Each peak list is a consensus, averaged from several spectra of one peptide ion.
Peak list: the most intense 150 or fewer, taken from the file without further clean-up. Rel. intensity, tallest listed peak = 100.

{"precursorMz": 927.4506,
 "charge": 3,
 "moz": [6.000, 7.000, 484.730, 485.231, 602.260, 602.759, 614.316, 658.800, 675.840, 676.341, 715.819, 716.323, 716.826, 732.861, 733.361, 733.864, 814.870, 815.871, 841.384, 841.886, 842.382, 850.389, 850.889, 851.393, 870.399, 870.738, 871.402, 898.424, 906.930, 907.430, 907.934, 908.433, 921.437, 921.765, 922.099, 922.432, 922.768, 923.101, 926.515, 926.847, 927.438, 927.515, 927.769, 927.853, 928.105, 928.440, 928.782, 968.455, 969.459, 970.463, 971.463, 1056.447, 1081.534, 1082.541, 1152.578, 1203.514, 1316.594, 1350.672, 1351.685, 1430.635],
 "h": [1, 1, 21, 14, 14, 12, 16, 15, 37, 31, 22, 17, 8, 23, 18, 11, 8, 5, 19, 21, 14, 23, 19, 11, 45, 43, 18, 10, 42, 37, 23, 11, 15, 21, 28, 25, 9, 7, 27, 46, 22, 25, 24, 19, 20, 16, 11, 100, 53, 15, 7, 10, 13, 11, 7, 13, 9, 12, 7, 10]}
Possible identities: {"RQESLPDDDFINPTALPGFSSSSATK": 0.90}
Formula: C120H186N32O44
Monoisotopic mass: 2779.3301 Da
Explained intensity: 78%
Cleavages seen: 8 of 25
Stretches of unproven order: R1-L5, P6-D9, P13-T14, P17-K26
Identified fragments: 484.730 [y10 2+], 485.231 [y10 2+ M+1], 602.260 [b10 2+], 602.759 [b10 2+ M+1], 614.316 [b5], 658.800 [b11 2+], 675.840 [y14 2+], 676.341 [y14 2+ M+1], 715.819 [b12 2+], 716.323 [b12 2+ M+1], 716.826 [b12 2+ M+2], 732.861 [y15 2+], 733.361 [y15 2+ M+1], 733.864 [y15 2+ M+2], 814.870 [b14 2+], 841.384 [b15-H2O 2+], 841.886 [b15-H2O 2+ M+1], 842.382 [b15-H2O 2+ M+2], 850.389 [b15 2+], 850.889 [b15 2+ M+1], 851.393 [b15 2+ M+2], 898.424 [b16-NH3 2+], 906.930 [b16 2+], 907.430 [b16 2+ M+1], 907.934 [b16 2+ M+2], 908.433 [b16 2+ M+3], 921.437 [parent-H2O 3+], 921.765 [parent-H2O 3+ M+1], 922.099 [parent-H2O 3+ M+2], 922.432 [parent-H2O 3+ M+3], 927.438 [parent 3+], 927.769 [parent 3+ M+1], 928.105 [parent 3+ M+2], 928.440 [parent 3+ M+3], 968.455 [y10], 969.459 [y10 M+1], 970.463 [y10 M+2], 971.463 [y10 M+3], 1056.447 [b9], 1081.534 [y11], 1082.541 [y11 M+1], 1152.578 [y12], 1203.514 [b10], 1316.594 [b11], 1350.672 [y14], 1351.685 [y14 M+1], 1430.635 [b12]

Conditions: The sample was sourced from Zea mays. Tandem mass spectra were obtained by CID.